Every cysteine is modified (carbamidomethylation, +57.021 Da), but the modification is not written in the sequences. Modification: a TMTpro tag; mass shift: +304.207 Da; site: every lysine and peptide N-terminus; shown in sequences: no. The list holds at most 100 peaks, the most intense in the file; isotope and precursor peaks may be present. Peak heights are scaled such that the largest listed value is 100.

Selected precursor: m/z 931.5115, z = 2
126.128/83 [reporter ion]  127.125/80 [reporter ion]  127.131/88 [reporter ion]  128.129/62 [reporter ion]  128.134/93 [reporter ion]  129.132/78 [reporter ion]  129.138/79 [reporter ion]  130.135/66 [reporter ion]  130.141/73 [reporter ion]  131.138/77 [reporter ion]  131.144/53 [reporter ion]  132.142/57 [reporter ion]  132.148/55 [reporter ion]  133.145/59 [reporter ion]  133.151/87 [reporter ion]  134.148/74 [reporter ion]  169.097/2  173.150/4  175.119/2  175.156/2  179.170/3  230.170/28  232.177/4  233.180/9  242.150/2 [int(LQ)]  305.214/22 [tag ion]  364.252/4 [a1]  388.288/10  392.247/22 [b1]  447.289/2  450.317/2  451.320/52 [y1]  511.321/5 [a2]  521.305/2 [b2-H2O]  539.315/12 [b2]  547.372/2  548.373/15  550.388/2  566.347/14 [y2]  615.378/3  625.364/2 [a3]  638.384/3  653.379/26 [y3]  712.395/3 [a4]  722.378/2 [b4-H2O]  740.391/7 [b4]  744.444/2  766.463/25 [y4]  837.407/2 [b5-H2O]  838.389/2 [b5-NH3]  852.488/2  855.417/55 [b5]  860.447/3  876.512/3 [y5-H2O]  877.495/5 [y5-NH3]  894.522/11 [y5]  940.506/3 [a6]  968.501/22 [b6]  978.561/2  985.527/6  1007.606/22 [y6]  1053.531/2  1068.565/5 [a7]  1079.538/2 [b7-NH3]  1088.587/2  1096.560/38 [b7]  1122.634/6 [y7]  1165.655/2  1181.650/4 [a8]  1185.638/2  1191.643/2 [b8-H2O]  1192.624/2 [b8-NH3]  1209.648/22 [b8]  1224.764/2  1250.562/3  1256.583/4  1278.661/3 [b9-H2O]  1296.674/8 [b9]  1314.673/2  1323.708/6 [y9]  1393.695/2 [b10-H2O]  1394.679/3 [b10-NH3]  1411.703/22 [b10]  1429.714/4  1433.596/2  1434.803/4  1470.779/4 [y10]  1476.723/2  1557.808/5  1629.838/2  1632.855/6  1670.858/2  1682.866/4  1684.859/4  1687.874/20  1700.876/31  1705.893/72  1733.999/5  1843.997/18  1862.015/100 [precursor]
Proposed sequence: SFNSDLQLSDK (0.99)
Chemical formula: C69[13C]14H134N16[15N]4O27 | Error: +0.3 ppm | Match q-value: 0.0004 | Taxon: Python bivittatus | Order taken from the database: N3-S4

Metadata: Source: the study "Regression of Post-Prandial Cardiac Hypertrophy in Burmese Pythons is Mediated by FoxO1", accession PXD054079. Sample: Python bivittatus. Conditions of this sample: material: heart ventricle tissue; mixed: pooled feeding timepoints (TMT multiplex). Proteolytic enzyme: trypsin. Spectrometer: Q Exactive HF-X. Multiply charged fragments may be listed at their singly charged m/z, since the data were charge-deconvoluted.